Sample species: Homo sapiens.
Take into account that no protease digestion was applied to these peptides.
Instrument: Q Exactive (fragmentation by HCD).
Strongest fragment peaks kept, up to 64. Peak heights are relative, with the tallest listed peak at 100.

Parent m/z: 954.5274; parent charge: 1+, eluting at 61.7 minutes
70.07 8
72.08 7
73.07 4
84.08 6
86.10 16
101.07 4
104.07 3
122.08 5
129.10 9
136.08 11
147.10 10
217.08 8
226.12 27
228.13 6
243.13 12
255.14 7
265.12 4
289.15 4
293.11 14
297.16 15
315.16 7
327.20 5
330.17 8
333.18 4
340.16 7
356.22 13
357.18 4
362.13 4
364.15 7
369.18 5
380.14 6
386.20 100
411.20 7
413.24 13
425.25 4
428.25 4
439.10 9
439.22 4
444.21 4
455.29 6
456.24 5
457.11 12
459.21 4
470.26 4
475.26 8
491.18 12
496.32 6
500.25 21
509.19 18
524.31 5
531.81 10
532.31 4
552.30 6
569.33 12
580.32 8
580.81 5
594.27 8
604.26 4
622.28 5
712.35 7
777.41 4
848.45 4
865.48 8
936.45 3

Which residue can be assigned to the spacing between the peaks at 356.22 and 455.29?
Difference 99.07, in line with valine (V) (residue mass 99.07).

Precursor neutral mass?
First m/z − 1.00728, then × 1: 953.520 Da.

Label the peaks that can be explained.
y3 +QAA = 289.15, y4 +P = 386.20, y5 +N = 500.25, b2 +LE = 243.13, b3 +I = 356.22, b4 +V = 455.29, b5 +N = 569.33, b8 +PQA = 865.48, y4-NH3 = 369.18, b5-NH3 = 552.30, b7-NH3 = 777.41, b8-NH3 = 848.45, internal PQA = 297.16, internal IVN = 327.20, internal NPQA = 411.20, internal EIVN = 456.24, imm P = 70.07, imm V = 72.08, imm L/I = 86.10, imm Q = 101.07

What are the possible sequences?
LEIVNPQAA [near certain, 99%]

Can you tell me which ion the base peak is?
The ion y4 gives the peak at m/z 386.20; it corresponds to the last 4 residues (PQAA), charge 1+.

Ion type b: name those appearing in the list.
b2, b3, b4, b5 and b8.

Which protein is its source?
U4/U6 small nuclear ribonucleoprotein Prp31 (PRPF31, Q8WWY3), residues 460 to 468.

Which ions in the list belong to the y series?
y3, y4 and y5.